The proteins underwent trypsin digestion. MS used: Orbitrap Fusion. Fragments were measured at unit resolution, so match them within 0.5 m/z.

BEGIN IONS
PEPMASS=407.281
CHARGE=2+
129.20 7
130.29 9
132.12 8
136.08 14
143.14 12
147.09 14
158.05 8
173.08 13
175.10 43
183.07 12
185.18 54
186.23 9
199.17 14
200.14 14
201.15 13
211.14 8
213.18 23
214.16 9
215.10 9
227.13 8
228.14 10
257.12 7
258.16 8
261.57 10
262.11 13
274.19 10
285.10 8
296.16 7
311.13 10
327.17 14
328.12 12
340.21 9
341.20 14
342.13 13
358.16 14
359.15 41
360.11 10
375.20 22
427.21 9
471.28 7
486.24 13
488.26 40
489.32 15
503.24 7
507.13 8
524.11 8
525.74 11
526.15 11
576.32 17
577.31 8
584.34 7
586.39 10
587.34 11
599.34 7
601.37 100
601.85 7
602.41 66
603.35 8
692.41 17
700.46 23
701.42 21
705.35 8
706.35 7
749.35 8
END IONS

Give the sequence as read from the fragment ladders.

The neutral mass calculated from the precursor m/z 407.281 and charge 2+ is 812.547 Da.

The y series goes from the C-terminus, and its starting value is water plus a proton (19.018):
y1 175.10: +156.08 = R
y2 274.19: +99.09 = V
y3 375.20: +101.01 = T
y4 488.26: +113.06 = L/I
y5 601.37: +113.11 = L/I
y6 700.46: +99.09 = V
Gap between the last y ion and the whole peptide (MH+): 113.09 = L/I

Matched peptide: IVILTVR. Calculated mass: 812.548 Da. Note that the steps do not separate L from I.

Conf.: 99%
Interpreted peaks: 601.37 = y5, 185.18 = a2, 175.10 = y1, 488.26 = y4, 213.18 = b2, 700.46 = y6, 375.20 = y3, 489.32 = y4 iso1, 358.16 = y3-NH3, 274.19 = y2, 158.05 = y1-NH3, 471.28 = y4-NH3, 584.34 = y5-NH3, 257.12 = y2-NH3